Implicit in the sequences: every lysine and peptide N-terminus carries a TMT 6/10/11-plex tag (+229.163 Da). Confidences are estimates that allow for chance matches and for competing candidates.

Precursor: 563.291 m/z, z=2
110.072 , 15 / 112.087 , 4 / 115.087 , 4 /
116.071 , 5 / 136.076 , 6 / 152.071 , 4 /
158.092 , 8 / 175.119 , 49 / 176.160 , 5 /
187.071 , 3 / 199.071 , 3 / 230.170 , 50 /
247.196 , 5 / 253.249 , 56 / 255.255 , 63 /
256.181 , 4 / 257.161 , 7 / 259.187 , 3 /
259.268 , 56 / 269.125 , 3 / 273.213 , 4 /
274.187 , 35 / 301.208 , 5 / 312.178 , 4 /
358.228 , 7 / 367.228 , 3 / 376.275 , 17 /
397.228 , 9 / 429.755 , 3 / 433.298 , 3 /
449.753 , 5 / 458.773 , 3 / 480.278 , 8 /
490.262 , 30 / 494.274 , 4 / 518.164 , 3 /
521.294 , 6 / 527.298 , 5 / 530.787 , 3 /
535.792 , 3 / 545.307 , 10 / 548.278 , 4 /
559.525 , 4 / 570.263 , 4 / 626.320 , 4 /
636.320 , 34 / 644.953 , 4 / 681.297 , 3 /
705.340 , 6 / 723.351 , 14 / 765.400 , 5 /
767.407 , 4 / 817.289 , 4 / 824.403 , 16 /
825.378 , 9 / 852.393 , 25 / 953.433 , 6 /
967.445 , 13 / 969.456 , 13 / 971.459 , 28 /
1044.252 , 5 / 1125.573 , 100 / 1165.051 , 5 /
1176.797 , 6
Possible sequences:
1. AGYDSEVR [confident, 99%]
PTMs: only the fixed ones | Bonds covered: 7 of 7 | Protein: Outer envelope pore protein 37, chloroplastic (OEP37, Q4LDF9) | Organism: Pisum sativum | Precursor neutral mass: 1124.567 Da
Fragment matches: 1125.57 (precursor), 230.17 (intact tag), 175.12 (y1), 274.19 (y2), 636.32 (b4), 490.26 (y4), 852.39 (b6), 824.40 (a6), 723.35 (b5), 825.38 (y7), 158.09 (y1-NH3), 257.16 (y2-NH3), 358.23 (b2), 136.08 (immonium Y), 705.34 (b5-H2O), 521.29 (b3), 301.21 (b1), 112.09 (immonium R-NH3), 273.21 (a1)

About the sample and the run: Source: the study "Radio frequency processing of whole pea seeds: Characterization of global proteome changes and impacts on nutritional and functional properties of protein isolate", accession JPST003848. The sample material stems from Lathyrus oleraceus subsp. oleraceus. Sample details: material: seed protein isolate. The digestion used trypsin. The measurements were made on Q Exactive.